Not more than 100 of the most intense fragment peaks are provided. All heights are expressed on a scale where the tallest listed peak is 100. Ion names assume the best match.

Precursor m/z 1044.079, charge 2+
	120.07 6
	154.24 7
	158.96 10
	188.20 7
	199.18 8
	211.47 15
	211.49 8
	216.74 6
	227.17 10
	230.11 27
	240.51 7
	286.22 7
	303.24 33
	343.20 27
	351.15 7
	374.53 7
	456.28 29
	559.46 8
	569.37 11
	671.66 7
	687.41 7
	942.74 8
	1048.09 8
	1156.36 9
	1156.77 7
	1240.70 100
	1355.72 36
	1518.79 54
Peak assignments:
- a2, 199.18
- b2, 227.17
- int. TQ, 230.11
- int. ITQ, 343.20
- b4, 456.28
- b5, 569.37
- y6, 687.41
- y11, 1240.70
- y12, 1355.72
- y13, 1518.79
Plausible peptides:
- LITQIYDPTINQLVQTAR	90%
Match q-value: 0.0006
Precursor neutral mass: 2086.143 Da
Order taken from the database: T3-Q4, P8-Q12, L13-R18

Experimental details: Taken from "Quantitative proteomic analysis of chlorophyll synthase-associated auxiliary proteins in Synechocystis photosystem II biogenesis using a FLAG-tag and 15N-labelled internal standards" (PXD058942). The sample under study is from Synechocystis sp. PCC 6803. Experimental condition: strain: FLAG-ChlG/ΔchlG/ΔhliC; genotype: FLAG-tagged ChlG, chlG deletion, hliC knockout; material: thylakoid membranes; treatment: high light (300 µmol photons m-2 s-1); time: 2 h high light; medium: BG11; extract: anti-FLAG pulldown of FLAG-ChlG complexes. The protease used was trypsin. Recorded on Q Exactive HF.